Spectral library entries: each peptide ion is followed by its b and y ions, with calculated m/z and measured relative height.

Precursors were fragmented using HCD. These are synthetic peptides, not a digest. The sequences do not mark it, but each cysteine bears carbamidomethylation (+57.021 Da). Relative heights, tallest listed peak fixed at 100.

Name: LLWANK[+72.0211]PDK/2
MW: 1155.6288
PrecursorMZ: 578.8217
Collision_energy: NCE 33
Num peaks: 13
147.113 10 y1+
227.175 20 b2+
262.140 5 y2+
359.193 40 y3+
413.255 3 b3+
465.738 8 y7++
484.292 2 b4+
559.309 12 y4+
598.335 1 b5+
673.352 29 y5+
744.389 61 y6+
930.468 100 y7+
1043.552 10 y8+

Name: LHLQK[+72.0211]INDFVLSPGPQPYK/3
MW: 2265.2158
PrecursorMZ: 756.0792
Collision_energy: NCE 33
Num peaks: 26
147.113 11 y1+
251.150 17 b2+
310.176 6 y2+
346.708 5 b5++
364.234 17 b3+
393.711 37 y7++
407.229 31 y3+
437.227 8 y8++
460.272 3 b7++
492.293 8 b4+
517.785 28 b8++
632.340 17 y5+
689.362 22 y6+
692.409 35 b5+
786.414 100 y7+
805.493 32 b6+
873.446 58 y8+
919.536 5 b7+
952.002 7 y16++
986.531 48 y9+
1034.563 49 b8+
1085.599 18 y10+
1181.631 48 b9+
1232.667 3 y11+
1280.700 25 b10+
1480.816 4 b12+

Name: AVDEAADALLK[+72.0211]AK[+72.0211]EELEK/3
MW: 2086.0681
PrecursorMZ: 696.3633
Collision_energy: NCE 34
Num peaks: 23
147.113 34 y1+
171.113 42 b2+
276.155 17 y2+
286.140 21 b3+
389.239 23 y3+
415.182 14 b4+
424.224 5 y6++
486.219 13 b5+
518.282 20 y4+
557.257 9 b6+
559.801 10 y8++
647.325 40 y5+
672.284 15 b7+
743.321 26 b8+
847.441 50 y6+
856.405 19 b9+
918.478 100 y7+
969.489 7 b10+
1118.594 76 y8+
1169.605 6 b11+
1231.678 35 y9+
1344.762 10 y10+
1415.799 8 y11+

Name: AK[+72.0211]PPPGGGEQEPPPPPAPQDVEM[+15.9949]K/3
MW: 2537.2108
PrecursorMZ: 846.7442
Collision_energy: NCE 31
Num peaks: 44
147.113 13 y1+
212.099 3 y3++
272.160 76 b2+
294.148 12 y2+
319.147 1 y5++
339.184 1 b7++
367.695 1 b8++
369.213 8 b3+
423.191 5 y3+
431.702 2 y7++
432.217 17 b9++
466.266 13 b4+
467.221 3 y8++
515.747 9 y9++
522.259 16 y4+
560.767 8 b11++
563.319 5 b5+
564.274 41 y10++
609.293 11 b12++
612.800 99 y11++
637.286 9 y5+
657.820 5 b13++
661.326 47 y12++
677.362 9 b7+
709.853 100 y13++
734.383 13 b8+
765.345 1 y6+
838.403 17 y15++
862.398 30 y7+
887.444 1 b18++
931.435 3 y17++
933.435 8 y8+
988.457 1 y19++
991.484 4 b10+
1030.487 19 y9+
1058.521 1 b21++
1085.510 7 y21++
1120.527 27 b11+
1127.540 43 y10+
1134.036 12 y22++
1217.580 2 b12+
1224.593 46 y11+
1321.646 17 y12+
1418.698 12 y13+

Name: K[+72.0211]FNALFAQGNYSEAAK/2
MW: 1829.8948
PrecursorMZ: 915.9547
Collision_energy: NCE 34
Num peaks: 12
147.113 58 y1+
218.150 17 y2+
289.187 22 y3+
462.235 64 b3+
533.272 53 b4+
839.389 40 y8+
967.448 26 y9+
1038.485 100 y10+
1185.553 71 y11+
1298.638 29 y12+
1369.675 23 y13+
1483.718 29 y14+

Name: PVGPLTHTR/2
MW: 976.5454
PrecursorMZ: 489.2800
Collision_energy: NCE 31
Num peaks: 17
175.119 12 y1+
197.128 27 b2+
254.150 14 b3+
257.640 1 y4++
276.167 3 y2+
362.709 9 y6++
391.219 29 y7++
413.226 10 y3+
440.754 7 y8++
514.273 11 y4+
565.334 1 b6+
627.357 5 y5+
702.393 1 b7+
724.410 19 y6+
781.432 100 y7+
803.441 1 b8+
880.500 19 y8+

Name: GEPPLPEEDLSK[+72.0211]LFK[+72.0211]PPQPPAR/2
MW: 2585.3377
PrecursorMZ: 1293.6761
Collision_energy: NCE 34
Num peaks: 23
175.119 4 y1+
187.071 1 b2+
284.124 5 b3+
343.209 3 y3+
381.177 6 b4+
440.262 24 y4+
494.261 6 b5+
568.320 1 y5+
665.373 6 y6+
762.426 100 y7+
962.542 18 y8+
1077.510 2 b10+
1109.610 21 y9+
1200.644 55 y20++
1222.694 14 y10+
1364.658 1 b12+
1422.810 7 y11+
1477.742 2 b13+
1509.842 12 y12+
1622.927 7 y13+
1737.953 5 y14+
1824.927 1 b15+
1866.996 2 y15+

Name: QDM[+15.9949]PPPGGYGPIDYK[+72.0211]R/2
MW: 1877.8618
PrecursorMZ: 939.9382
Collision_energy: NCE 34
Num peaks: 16
175.119 31 y1+
244.093 12 b2+
391.128 26 b3+
538.298 22 y3+
647.825 12 y11++
653.325 14 y4+
696.351 100 y12++
744.878 81 y13++
863.462 9 y6+
920.484 26 y7+
1083.547 9 y8+
1197.590 19 y10+
1294.643 52 y11+
1391.695 52 y12+
1488.748 49 y13+
1635.784 11 y14+